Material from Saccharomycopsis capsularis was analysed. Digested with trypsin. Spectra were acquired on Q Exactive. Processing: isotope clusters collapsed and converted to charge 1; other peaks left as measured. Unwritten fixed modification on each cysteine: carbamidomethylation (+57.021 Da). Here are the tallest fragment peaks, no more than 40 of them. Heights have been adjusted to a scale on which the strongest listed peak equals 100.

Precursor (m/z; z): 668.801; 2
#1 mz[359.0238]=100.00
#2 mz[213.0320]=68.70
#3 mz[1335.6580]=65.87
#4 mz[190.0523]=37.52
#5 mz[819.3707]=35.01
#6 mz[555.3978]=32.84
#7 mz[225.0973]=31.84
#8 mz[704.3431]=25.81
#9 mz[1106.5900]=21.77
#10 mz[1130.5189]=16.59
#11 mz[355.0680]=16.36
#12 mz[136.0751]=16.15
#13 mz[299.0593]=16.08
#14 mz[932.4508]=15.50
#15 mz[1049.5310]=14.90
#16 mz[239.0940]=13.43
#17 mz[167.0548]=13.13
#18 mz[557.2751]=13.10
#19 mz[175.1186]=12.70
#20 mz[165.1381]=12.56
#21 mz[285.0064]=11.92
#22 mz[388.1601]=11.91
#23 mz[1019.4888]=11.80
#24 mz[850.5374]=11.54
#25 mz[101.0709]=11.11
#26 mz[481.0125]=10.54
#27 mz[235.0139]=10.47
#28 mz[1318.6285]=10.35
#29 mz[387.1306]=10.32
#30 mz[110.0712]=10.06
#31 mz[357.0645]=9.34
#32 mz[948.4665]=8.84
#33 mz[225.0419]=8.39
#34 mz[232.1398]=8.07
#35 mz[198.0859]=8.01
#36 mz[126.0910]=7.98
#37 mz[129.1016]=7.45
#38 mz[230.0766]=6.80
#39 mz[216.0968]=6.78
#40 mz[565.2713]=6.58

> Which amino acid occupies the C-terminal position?
Arginine (R)

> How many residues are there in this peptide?
Length: 11 residues.

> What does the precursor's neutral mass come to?
1335.587 Da, i.e. (m/z − 1.00728) × 2.

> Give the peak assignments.
b1: 190.05
y7: 819.37
y6: 704.34
y10-NH3: 1130.52
y8: 932.45
y5: 557.28
y1: 175.12
y9: 1019.49
Imm-Q: 101.07
b3-H2O: 387.13
Imm-H: 110.07
y2: 232.14
y10-H2O²⁺: 565.27

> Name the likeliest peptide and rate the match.
1. (ac)-M(ox)QSIDFSTHGR (confidence 99%)

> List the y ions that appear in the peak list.
y1, y2, y5, y6, y7, y8 and y9.